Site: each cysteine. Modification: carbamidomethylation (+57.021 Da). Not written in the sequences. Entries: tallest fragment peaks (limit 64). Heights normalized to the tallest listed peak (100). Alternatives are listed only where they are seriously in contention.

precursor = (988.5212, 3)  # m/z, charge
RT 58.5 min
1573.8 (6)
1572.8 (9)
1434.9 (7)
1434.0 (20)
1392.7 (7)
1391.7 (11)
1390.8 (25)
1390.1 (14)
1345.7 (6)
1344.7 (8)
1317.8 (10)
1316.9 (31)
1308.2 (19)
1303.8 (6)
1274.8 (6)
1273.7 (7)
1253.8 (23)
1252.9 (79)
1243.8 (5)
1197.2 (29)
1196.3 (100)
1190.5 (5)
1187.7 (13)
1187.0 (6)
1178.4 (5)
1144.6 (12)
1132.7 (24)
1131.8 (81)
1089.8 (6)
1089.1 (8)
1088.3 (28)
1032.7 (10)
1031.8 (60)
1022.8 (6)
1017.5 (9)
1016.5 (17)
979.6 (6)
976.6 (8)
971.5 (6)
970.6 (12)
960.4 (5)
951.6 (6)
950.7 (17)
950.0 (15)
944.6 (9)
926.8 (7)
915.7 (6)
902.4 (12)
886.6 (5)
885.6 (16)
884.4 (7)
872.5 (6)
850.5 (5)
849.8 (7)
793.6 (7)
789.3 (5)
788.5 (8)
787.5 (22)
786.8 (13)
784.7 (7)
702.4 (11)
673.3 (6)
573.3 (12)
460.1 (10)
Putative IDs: {"PSFQLESLYEAIQLSLKNDQNSGLIR": "99%"}
Chemical formula: C131H211N35O43; Calculated monoisotopic mass: 2962.5400 Da; Precursor mass error: +0.6 ppm; Bond coverage: 15 of 25; Specificity: one end was not made by the enzyme; Stretches of unproven order: L8-Y9, Q13-L14, S15-L16, N18-D19, Q20-R26
Marked peaks: 460.1 = b4, 573.3 = b5, 702.4 = b6, 787.5 = y7, 788.5 = y7 isotope, 793.6 = y14²⁺, 849.8 = y15²⁺, 885.6 = y16²⁺, 902.4 = y8 or b8, 950.0 = y17²⁺, 1016.5 = y9, 1017.5 = y9 isotope, 1031.8 = y18²⁺ or b18²⁺, 1088.3 = y19²⁺, 1131.8 = y20²⁺, 1144.6 = y10, 1196.3 = y21²⁺, 1243.8 = y22-H2O²⁺, 1252.9 = y22²⁺, 1316.9 = y23²⁺, 1344.7 = y12, 1345.7 = y12 isotope, 1390.1 = y24²⁺, 1434.0 = y25²⁺

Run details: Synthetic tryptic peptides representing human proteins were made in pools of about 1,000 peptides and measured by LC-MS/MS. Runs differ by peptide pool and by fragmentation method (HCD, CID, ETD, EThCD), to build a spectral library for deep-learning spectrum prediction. The sample: run type: standard; material: synthetic tryptic peptide pool. Which instrument and fragmentation? Orbitrap Fusion ETD and CID. Low-resolution MS/MS; allow 0.5 m/z on fragment masses. The peptides are synthetic standards.